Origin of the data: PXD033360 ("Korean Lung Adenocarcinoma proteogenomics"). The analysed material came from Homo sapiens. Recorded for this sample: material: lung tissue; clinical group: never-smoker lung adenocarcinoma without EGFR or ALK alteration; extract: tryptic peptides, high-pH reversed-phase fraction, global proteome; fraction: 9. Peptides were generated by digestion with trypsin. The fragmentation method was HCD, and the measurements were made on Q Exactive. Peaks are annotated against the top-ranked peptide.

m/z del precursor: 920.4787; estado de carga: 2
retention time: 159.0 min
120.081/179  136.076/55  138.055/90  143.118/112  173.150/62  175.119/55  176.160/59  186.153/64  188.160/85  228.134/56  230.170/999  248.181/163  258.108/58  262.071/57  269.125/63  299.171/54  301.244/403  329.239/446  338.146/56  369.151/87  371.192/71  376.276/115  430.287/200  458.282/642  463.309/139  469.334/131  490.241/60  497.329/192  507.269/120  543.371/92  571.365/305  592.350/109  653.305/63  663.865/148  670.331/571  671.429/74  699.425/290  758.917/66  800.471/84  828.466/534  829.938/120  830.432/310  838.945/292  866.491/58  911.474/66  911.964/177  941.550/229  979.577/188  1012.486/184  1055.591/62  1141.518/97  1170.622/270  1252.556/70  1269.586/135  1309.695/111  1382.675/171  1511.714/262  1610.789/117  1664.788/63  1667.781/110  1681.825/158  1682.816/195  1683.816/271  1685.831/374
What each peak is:
120.081: F immonium
136.076: Y immonium
228.134: int. LN
230.170: whole tag
258.108: int. QE
301.244: a1
329.239: b1
371.192: int. ELQ
430.287: a2
458.282: b2
490.241: int. DRFA
543.371: a3
571.365: b3
653.305: y5-NH3
663.865: b9²⁺
670.331: y5
671.429: a4
699.425: b4
800.471: a5
828.466: b5
829.938: b12²⁺
911.474: parent-H2O²⁺
911.964: parent-NH3²⁺
941.550: b6
1012.486: y8
1055.591: b7
1141.518: y9
1170.622: b8
1252.556: y10-NH3
1269.586: y10
1309.695: b9-NH3
1382.675: y11
1511.714: y12
Interpretation: [+229.1629]-VELQELNDRFANY (0.99)
PTMs: a TMT 6/10/11-plex tag on the N-terminus
Precursor error: +3.4 ppm
Explained intensity: 64%
Backbone bonds with an ion: 10 of 12
Neutral mass: 1838.943 Da
Cleavage: one end was not made by the enzyme
Stretches of unproven order: F10-N12